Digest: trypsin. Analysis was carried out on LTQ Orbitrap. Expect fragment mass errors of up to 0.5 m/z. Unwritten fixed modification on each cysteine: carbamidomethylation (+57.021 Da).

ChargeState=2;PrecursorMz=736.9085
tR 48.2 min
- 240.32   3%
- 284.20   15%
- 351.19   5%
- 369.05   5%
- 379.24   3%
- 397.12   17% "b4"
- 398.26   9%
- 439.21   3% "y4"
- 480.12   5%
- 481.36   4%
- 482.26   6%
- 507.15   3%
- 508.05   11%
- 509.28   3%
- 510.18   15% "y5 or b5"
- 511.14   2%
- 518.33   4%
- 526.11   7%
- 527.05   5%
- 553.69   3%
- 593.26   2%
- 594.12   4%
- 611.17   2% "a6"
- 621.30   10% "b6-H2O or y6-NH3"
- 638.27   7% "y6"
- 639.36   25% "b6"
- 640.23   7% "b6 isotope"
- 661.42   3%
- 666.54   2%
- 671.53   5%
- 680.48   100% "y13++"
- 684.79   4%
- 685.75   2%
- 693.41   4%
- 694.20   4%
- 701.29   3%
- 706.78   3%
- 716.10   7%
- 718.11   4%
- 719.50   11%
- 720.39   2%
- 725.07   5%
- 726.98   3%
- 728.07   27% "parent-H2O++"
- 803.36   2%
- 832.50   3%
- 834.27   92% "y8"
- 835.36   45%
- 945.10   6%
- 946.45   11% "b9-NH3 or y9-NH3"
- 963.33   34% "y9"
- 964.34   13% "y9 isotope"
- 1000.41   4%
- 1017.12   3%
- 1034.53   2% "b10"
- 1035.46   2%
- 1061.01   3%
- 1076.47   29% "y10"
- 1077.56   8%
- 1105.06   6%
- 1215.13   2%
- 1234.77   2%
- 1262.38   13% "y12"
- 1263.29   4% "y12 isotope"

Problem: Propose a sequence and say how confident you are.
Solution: LPGELEPVQAAQSK[Label:13C(6)]
ID confidence: 99%

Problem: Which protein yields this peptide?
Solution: Eukaryotic translation initiation factor 3 subunit G (Eif3g, Q9Z1D1), residues 196 to 209.

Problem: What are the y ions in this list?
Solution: y4, y6, y8, y9, y10, y12 and y13.

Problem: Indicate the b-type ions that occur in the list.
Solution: b4, b6 and b10.